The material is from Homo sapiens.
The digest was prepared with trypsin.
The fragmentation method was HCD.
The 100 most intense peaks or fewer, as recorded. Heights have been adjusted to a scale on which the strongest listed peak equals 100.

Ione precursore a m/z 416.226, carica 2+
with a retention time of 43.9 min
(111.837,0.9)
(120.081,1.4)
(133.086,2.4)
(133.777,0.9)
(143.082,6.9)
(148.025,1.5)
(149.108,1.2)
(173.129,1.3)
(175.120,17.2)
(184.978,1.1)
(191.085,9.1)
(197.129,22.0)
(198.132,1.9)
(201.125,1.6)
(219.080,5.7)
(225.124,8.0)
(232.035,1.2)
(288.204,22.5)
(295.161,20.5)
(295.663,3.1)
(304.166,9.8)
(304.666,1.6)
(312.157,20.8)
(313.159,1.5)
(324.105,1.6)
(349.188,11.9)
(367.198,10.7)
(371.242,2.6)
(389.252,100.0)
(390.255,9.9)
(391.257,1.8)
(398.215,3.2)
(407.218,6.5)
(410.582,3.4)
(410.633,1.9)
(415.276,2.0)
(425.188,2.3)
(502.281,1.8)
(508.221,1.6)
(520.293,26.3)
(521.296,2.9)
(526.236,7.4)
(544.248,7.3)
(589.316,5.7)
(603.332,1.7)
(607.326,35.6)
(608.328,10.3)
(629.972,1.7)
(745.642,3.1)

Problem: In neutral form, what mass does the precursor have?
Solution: It is 830.437 Da, since (m/z − 1.00728) × 2 gives that value.

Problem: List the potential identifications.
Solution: (pyro)-QLSMTLR (0.99)

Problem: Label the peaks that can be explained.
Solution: 173.129 (internal LS-CO); 175.120 (y1); 191.085 (internal SM-CO); 197.129 (a2); 198.132 (a2 isotope); 201.125 (internal LS); 219.080 (internal SM); 225.124 (b2); 288.204 (y2); 295.161 (y5-H2O 2+); 295.663 (y5-H2O 2+ isotope); 304.166 (y5 2+); 304.666 (y5 2+ isotope); 312.157 (b3); 313.159 (b3 isotope); 371.242 (y3-H2O); 389.252 (y3); 390.255 (y3 isotope); 391.257 (y3 2nd isotope); 407.218 (precursor-H2O 2+); 425.188 (b4-H2O); 502.281 (y4-H2O); 520.293 (y4); 521.296 (y4 isotope); 526.236 (b5-H2O); 544.248 (b5); 589.316 (y5-H2O); 607.326 (y5); 608.328 (y5 isotope)

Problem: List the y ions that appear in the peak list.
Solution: y1, y2, y3, y4 and y5.